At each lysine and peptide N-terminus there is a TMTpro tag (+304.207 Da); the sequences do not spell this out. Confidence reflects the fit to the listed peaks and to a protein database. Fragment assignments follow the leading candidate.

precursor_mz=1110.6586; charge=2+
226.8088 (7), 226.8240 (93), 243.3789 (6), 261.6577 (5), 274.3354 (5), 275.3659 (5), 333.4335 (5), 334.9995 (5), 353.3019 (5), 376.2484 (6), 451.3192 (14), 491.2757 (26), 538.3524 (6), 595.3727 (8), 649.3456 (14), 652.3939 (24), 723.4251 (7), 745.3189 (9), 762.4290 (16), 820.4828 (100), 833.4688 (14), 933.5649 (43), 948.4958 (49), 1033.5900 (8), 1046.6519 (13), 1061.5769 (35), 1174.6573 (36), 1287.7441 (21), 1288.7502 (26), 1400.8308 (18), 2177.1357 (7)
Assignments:
mz,ion
451.3192,y1
538.3524,y2
595.3727,y3
652.3939,y4
723.4251,y5
820.4828,y6
933.5649,y7
1046.6519,y8
376.2484,b1
491.2757,b2
649.3456,b4
762.4290,b5
833.4688,b6
948.4958,b7
1061.5769,b8
1174.6573,b9
1287.7441,b10
1400.8308,b11
1288.7502,b10 M+1
Interpretation: ADGTLADLLILPAGGSK (99%)
Calculated mass: 2219.3022 Da; Precursor error: +0.2 ppm; Backbone bonds with an ion: 15 of 16; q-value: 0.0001; Protein's organism: Bdellovibrio bacteriovorus; Order not shown by the fragments: G3-T4

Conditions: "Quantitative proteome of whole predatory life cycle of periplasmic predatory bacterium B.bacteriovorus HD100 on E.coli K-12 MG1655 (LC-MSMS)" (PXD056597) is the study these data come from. The sample derives from Bdellovibrio bacteriovorus HD100. The sample: strain: HD100 and K-12 MG1655; material: cell pellet; genotype: wild type; medium: Ca/HEPES buffer. Peptides were produced with trypsin as the protease. For these measurements the instrument was Orbitrap Fusion Lumos.